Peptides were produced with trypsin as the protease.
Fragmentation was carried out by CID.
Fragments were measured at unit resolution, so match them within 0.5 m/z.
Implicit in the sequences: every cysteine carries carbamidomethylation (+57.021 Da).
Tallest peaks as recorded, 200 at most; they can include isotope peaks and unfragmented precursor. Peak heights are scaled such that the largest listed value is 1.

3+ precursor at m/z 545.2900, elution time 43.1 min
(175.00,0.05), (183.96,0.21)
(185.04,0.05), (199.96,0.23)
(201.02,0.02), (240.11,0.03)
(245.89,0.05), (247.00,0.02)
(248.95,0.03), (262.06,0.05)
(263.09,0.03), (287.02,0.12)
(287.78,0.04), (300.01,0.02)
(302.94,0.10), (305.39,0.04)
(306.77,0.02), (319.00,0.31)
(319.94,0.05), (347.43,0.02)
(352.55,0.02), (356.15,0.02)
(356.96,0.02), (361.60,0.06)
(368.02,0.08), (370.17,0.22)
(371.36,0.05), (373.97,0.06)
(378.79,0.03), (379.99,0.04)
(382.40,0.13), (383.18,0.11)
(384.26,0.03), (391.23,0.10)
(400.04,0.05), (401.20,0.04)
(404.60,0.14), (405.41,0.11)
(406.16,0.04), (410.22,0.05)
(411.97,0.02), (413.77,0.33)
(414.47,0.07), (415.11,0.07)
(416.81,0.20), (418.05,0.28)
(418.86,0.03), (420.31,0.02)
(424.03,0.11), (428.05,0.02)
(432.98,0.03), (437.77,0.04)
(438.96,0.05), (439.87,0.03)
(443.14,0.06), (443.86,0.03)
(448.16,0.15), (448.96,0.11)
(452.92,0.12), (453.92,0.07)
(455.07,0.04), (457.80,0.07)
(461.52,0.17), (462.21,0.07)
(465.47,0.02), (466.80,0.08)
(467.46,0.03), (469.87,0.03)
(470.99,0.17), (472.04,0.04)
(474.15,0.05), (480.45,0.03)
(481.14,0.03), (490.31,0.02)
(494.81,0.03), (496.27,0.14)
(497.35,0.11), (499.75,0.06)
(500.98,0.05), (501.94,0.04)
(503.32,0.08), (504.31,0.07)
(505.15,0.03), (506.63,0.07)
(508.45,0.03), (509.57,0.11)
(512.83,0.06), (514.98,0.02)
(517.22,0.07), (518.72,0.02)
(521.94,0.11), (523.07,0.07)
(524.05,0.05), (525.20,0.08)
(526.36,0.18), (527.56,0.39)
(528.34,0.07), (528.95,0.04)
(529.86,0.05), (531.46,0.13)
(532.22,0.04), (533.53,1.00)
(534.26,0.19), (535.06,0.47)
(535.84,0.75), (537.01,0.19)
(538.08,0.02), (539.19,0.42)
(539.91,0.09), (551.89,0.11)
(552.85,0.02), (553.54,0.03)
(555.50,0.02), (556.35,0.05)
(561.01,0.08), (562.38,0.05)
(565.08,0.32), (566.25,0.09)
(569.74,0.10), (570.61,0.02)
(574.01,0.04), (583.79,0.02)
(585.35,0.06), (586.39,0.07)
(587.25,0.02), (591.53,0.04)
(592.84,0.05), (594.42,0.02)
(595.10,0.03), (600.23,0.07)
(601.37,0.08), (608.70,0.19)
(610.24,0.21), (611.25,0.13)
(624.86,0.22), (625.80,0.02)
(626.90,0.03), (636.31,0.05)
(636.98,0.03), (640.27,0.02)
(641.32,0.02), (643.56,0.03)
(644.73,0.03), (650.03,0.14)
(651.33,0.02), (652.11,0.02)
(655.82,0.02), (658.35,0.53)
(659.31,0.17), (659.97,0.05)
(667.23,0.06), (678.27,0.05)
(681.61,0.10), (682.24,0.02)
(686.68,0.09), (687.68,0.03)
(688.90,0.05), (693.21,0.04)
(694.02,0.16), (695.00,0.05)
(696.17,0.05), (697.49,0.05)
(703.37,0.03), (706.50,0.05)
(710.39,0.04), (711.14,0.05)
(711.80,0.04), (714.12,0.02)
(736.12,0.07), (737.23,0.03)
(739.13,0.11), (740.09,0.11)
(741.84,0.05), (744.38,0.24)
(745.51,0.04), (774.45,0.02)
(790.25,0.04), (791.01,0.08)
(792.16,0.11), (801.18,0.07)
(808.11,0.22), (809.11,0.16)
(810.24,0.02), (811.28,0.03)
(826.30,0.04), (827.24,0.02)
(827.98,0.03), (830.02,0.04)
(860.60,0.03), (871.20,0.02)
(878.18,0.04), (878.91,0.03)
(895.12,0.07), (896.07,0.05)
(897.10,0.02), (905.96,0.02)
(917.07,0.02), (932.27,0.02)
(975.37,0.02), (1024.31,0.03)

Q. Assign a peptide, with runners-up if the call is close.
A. RLLLNESNEFVGDK
Conf.: 0.99

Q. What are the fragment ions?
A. y2 262.06 | y3 319.00 | b6++ 370.17 | y7++ or b7-H2O++ 404.60 | b7++ 413.77 | y4 418.05 | y4 13C 418.86 | y8++ 448.16 | b4 496.27 | b9++ 535.06 | precursor-H2O+++ 539.19 | y5 565.08 | y5 13C 566.25 | y10++ 569.74 | b10++ 608.70 | b5 610.24 | b11++ 658.35 | b12++ 686.68 | b13++ 744.38 | b7 826.30 | b7 13C 827.24 | y9 1024.31